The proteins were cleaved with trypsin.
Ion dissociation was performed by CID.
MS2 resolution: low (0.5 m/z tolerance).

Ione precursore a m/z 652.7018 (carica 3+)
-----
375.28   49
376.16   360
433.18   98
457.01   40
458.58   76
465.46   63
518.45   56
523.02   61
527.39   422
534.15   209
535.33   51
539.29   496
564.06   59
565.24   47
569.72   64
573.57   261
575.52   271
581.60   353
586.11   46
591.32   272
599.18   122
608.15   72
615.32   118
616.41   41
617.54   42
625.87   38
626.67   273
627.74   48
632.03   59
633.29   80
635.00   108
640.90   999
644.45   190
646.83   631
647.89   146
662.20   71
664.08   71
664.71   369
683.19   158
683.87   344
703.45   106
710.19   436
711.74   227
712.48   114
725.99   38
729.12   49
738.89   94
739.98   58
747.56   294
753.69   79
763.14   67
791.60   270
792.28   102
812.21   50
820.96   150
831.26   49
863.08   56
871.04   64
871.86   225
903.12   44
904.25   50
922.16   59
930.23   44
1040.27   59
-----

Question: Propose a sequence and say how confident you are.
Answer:
* LTTFQALQHPWVTGK[+229.1629] | very high, 99%

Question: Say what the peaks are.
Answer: y1 376.16, y2 433.18, y7^2+ 527.39, y3 534.15, y3 13C 535.33, y13^3+ 581.60, b5 or y8^2+ 591.32, y4-H2O or y14^3+ 615.32, y4 633.29, precursor-H2O^3+ 646.83, y10^2+ 683.87, b12^2+ 711.74, y11^2+ 747.56, y12^2+ 820.96, y13^2+ 871.86, y14^2+ 922.16

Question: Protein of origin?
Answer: Calcium/calmodulin-dependent protein kinase type IV (Camk4, P08414), residues 285 to 299.

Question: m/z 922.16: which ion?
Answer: m/z 922.16 is labelled y14^2+, which refers to the last 14 residues (TTFQALQHPWVTGK), charge 2+.

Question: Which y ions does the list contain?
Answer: y1, y2, y3, y4, y7, y10, y11, y12, y13 and y14.

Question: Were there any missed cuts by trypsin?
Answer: No, none.